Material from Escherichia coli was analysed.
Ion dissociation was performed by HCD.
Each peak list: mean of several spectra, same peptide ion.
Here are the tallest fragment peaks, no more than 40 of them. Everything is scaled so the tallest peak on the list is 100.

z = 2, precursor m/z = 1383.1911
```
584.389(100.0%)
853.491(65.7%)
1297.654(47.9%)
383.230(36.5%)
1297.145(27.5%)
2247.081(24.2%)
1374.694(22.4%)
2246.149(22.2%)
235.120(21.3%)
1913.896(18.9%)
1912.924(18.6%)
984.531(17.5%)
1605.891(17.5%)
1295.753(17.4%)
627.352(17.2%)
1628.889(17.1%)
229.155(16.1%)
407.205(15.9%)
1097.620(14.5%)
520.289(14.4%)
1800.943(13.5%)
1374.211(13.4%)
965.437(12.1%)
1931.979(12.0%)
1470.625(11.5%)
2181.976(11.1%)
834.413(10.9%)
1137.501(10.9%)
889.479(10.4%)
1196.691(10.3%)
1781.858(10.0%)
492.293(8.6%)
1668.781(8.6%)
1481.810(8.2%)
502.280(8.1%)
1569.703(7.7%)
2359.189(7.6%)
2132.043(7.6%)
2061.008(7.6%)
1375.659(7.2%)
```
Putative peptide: ATPHINAEMGDFADVVLMPGDPLRAK
Confidence: near certain
Also possible: none in contention
Mods: none
Molecular formula: C121H193N33O37S2
Calculated mass: 2764.3677 Da
Protein: Purine nucleoside phosphorylase DeoD-type (deoD, P0ABP8)
Protein positions: 2-27
Protein's organism: Escherichia coli
Identified fragments:
  235.120 int(PH)
  407.205 b4
  492.293 a5
  502.280 b5-H2O
  520.289 b5
  584.389 y5
  834.413 b8
  853.491 y8
  965.437 b9
  984.531 y9
  1097.620 y10
  1137.501 b11
  1196.691 y11
  1295.753 y12
  1297.145 y24++
  1297.654 y24++ isotope
  1374.211 parent-H2O++
  1374.694 parent-NH3++
  1470.625 b14
  1481.810 y14
  1569.703 b15
  1628.889 y15
  1668.781 b16
  1781.858 b17
  1800.943 y17
  1912.924 b18
  1913.896 b18 isotope
  1931.979 y18
  2061.008 y19
  2132.043 y20
  2181.976 b21
  2359.189 y22